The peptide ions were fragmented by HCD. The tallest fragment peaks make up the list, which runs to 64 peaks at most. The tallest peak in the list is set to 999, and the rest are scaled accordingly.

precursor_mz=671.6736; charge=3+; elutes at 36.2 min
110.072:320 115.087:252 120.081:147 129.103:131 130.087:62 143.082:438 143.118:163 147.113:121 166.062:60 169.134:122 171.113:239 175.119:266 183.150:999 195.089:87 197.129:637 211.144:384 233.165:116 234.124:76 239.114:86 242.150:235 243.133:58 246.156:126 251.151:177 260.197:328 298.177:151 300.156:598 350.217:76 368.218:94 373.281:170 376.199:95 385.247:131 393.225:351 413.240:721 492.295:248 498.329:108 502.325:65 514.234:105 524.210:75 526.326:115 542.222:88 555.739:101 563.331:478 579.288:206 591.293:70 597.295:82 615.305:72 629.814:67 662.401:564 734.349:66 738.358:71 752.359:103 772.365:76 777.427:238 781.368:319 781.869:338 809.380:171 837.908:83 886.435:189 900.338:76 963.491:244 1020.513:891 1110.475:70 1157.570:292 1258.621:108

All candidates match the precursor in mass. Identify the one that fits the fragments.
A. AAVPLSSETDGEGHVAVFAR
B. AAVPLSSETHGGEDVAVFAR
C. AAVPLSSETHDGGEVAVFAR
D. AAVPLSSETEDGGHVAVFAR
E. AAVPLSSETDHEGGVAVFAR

B fits best. Matched fragment ions of the b and y series: 15 for A, 18 for B, 16 for C, 15 for D and 15 for E.

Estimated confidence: 0.99
Identified fragments: y1 = 175.119, y2 = 246.156, y3 = 393.225, y4 = 492.295, y5 = 563.331, y6 = 662.401, y7 = 777.427, y9 = 963.491, y10 = 1020.513, y11 = 1157.570, y11^2+ = 579.288, y12 = 1258.621, y12^2+ = 629.814, y15^2+ = 781.368, y16^2+ = 837.908, y17^2+ = 886.435, y17^3+ = 591.293, b2 = 143.082, b3 = 242.150, y3-17 = 376.199, y15-18^2+ = 772.365, b16-18^2+ = 752.359, a2 = 115.087, AV-28 internal = 143.118, VP-28 internal = 169.134, AV internal = 171.113, PL-28 internal = 183.150, HG internal = 195.089, VP internal = 197.129, PL internal = 211.144, TH internal = 239.114, PLS internal = 298.177, imm H = 110.072, imm F = 120.081, y15^2+ isotope = 781.869